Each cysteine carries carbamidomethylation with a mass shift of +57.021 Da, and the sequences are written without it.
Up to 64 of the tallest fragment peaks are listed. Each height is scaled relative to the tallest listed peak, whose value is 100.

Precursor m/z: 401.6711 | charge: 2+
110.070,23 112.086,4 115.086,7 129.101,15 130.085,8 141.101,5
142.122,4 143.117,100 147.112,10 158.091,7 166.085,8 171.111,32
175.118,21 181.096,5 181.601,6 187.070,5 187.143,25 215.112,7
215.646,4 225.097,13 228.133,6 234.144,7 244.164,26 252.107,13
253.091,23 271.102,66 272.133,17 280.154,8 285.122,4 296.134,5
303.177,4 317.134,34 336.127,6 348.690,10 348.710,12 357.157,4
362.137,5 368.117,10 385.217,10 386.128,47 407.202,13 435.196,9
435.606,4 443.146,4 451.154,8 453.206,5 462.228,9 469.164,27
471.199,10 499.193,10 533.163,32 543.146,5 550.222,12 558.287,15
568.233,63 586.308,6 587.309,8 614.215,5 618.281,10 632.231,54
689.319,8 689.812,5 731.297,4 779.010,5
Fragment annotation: y2 +HD at 271.102; y3 +D at 386.128; y4 +M[Oxidation] at 533.163; y5 +V at 632.231; y6 +V at 731.297; b2 +AV at 171.111; y2-H2O at 253.091; y3-H2O at 368.117; y4-CH4SO at 469.164; y5-CH4SO at 568.233; y5-H2O at 614.215; a2 at 143.117; int. VM[Oxidation]D at 362.137; int. VM[Oxidation]DH at 499.193; H immonium at 110.070
Proposed peptide: AVVM[Oxidation]DHD
ID confidence: very high, 99%
PTMs: oxidation on M4 | Chemical formula: C32H51N9O13S | Monoisotopic mass: 801.3327 Da | Intensity explained: 52% | Bond coverage: 5 of 6 | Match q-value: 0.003 | Precursor neutral mass: 801.328 Da | Termini: one end was not made by the enzyme | Order not fixed by the main ion series: H6-D7

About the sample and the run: Proteolysis: trypsin. Precursors were fragmented using HCD; instrument: Orbitrap Fusion Lumos.